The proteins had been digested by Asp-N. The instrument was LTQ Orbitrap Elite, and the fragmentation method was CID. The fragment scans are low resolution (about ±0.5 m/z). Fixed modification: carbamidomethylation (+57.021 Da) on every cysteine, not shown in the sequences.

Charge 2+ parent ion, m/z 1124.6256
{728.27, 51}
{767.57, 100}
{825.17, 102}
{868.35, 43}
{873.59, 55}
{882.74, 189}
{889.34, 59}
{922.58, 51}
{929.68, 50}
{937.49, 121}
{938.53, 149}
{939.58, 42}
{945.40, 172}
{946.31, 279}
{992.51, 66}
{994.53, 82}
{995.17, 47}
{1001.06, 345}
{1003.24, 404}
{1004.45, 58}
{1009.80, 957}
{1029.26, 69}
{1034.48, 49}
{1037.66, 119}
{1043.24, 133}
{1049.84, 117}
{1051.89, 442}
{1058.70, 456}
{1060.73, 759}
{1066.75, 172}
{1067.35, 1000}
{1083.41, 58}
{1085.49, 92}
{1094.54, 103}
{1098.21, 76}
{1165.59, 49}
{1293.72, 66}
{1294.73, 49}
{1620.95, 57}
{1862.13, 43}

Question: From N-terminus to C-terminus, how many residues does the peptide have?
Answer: 19 amino acid residues.

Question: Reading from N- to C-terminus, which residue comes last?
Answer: Lysine [K].

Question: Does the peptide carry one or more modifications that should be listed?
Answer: No, none to report.

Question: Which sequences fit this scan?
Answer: DDREIVVQKARPVQEQPIK
Chance of being right: 99%
Competing matches: none

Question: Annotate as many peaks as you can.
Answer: 728.27 [b6], 882.74 [b15^2], 922.58 [y16-18^2], 937.49 [b8-18], 938.53 [y8], 939.58 [y8 13C], 995.17 [b17^2], 1009.80 [y17^2], 1051.89 [b18^2], 1067.35 [y18^2], 1083.41 [b9], 1094.54 [y9], 1165.59 [y10], 1862.13 [y16]

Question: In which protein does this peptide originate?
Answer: Single-stranded TG1-3 DNA-binding protein (tcg1, Q9HEQ9), residues 116 to 134.

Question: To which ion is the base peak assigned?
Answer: mz=1067.35; ion=y18^2; description=the last 18 residues (DREIVVQKARPVQEQPIK), charge 2+